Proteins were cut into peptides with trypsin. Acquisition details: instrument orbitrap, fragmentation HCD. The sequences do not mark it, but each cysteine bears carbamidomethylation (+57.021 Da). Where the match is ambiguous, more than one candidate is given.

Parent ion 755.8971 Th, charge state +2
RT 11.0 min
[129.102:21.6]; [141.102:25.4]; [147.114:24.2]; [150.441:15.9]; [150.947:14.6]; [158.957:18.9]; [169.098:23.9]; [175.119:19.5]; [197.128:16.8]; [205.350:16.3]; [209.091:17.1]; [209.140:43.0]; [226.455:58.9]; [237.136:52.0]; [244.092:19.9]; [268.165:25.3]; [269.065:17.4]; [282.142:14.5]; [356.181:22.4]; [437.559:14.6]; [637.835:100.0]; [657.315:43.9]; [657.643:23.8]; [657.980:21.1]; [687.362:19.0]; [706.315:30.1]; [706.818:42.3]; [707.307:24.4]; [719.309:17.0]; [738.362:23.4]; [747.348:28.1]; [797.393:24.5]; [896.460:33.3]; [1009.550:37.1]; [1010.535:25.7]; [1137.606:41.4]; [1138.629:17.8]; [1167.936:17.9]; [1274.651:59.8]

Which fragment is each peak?
* 175.119 = y1
* 797.393 = y6
* 896.460 = y7
* 1009.550 = y8
* 1137.606 = y9
* 1274.651 = y10
* 637.835 = y10 2+
* 687.362 = y11 2+
* 237.136 = b2
* 356.181 = b3-H2O
* 209.140 = a2
* 244.092 = internal EN

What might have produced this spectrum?
1) HVHQLVEENHLR (99%)